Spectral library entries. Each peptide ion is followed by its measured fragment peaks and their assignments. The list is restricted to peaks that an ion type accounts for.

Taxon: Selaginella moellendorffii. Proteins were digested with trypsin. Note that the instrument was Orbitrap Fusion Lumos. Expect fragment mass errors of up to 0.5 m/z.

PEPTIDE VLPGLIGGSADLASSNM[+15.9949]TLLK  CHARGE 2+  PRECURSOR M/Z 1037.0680
865.67; 4 "b10"
909.63; 10 "y8"
910.68; 4 "y8 iso1"
922.31; 12 "y19-18(2+)"
931.44; 100 "y19(2+)"
980.65; 8 "y9 or b11"
1164.83; 9 "b13"
1208.82; 3 "y11"
1251.93; 3 "b14"
1423.94; 5 "y14"
1480.97; 12 "y15"
1481.93; 13 "y15 iso1"
Match probability: 0.99

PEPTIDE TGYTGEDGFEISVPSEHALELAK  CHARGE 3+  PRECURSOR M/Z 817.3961
322.31; 7 "b3"
423.36; 7 "b4"
547.94; 35 "y10(2+)"
573.52; 6 "y5"
597.61; 9 "y11(2+)"
724.37; 11 "b7"
864.42; 49 "y16(2+)"
921.96; 68 "y17(2+)"
986.47; 43 "y18(2+)"
1057.56; 15 "b10"
1094.84; 100 "y10"
1095.82; 63 "y10 iso1"
Match probability: 0.99

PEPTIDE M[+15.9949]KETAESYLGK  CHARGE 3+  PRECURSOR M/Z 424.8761
204.21; 16 "y2"
284.33; 13 "y5(2+)"
289.31; 49 "b5(2+)"
317.38; 27 "y3"
344.95; 13 "b6-18(2+)"
348.95; 17 "y6(2+)"
353.87; 89 "b6(2+)"
388.32; 30 "b3-17 or b7-18(2+)"
397.34; 46 "b7(2+)"
419.02; 50 "precursor-18(3+)"
469.94; 14 "b8-18(2+)"
478.98; 12 "b8(2+)"
480.34; 39 "y4"
481.49; 11 "y4 iso1"
535.66; 20 "b9(2+)"
567.46; 100 "y5"
568.51; 34 "y5 iso1"
577.34; 41 "b5"
696.52; 73 "y6"
697.53; 30 "y6 iso1"
706.49; 15 "b6"
Match probability: 0.99